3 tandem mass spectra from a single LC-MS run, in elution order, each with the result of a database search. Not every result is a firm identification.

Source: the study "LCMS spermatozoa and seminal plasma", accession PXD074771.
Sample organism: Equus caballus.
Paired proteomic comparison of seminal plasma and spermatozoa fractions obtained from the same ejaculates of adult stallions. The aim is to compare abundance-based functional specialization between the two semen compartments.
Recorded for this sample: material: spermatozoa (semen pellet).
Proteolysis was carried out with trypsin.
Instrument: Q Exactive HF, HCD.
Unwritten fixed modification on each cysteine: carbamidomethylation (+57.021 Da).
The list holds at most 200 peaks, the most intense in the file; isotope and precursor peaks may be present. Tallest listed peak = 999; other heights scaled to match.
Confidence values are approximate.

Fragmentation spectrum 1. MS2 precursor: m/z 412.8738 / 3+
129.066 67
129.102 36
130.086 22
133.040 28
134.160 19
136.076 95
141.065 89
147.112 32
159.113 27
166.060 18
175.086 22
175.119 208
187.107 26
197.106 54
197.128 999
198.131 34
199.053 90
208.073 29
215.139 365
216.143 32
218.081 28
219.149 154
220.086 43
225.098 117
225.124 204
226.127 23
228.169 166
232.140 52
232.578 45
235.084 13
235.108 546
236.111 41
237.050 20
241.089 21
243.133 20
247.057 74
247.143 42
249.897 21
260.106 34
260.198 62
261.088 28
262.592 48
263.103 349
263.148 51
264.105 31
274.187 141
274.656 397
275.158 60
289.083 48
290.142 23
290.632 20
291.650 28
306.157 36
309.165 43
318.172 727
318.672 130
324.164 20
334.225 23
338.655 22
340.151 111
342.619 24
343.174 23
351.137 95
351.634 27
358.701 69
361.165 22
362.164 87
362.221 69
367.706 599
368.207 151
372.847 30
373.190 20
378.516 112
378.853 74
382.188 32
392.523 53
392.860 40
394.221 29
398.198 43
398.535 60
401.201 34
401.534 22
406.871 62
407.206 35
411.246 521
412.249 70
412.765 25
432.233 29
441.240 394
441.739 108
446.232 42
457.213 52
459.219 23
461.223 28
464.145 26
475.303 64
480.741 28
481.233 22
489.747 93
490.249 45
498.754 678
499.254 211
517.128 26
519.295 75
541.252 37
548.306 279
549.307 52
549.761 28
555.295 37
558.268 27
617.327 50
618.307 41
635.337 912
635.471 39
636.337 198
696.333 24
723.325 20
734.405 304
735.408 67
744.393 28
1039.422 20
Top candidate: not identified

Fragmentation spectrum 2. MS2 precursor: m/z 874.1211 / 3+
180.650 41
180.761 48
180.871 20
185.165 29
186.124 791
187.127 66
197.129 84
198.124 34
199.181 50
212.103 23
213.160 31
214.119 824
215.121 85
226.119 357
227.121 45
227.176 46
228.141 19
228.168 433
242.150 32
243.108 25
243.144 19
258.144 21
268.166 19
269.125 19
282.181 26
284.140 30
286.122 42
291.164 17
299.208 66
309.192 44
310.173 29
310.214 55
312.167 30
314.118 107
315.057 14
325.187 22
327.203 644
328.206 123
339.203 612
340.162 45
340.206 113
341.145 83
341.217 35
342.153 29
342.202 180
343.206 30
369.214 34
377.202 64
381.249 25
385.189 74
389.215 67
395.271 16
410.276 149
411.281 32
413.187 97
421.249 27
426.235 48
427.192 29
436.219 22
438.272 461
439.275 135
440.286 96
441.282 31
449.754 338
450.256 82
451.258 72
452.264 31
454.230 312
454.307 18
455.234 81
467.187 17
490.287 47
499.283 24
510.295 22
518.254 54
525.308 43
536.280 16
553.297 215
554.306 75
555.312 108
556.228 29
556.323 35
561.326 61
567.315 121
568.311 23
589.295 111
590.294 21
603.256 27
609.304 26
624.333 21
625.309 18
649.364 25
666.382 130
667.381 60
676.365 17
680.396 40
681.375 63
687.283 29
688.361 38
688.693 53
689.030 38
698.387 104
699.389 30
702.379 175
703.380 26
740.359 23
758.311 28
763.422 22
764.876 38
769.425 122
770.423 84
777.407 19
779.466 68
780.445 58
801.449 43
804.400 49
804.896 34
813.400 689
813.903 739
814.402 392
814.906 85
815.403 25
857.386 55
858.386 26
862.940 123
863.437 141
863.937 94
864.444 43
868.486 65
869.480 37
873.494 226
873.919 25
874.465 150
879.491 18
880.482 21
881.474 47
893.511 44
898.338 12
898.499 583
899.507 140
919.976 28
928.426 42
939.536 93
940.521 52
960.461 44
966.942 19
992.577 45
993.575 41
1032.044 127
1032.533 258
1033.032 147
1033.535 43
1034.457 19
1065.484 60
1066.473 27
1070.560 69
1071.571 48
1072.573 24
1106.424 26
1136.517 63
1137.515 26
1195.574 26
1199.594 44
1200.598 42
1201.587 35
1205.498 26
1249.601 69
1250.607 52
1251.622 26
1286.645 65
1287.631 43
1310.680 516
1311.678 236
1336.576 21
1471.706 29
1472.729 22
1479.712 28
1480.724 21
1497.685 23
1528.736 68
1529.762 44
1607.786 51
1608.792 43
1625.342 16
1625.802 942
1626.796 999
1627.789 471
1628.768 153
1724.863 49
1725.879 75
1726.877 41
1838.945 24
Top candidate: not identified

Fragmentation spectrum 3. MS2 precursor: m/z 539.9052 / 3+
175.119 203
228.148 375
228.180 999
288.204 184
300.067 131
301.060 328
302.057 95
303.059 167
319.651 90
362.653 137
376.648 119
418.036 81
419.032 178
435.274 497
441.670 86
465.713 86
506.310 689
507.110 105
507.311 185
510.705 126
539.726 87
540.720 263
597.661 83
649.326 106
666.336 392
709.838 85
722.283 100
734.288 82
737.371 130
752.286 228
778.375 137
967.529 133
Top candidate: unassigned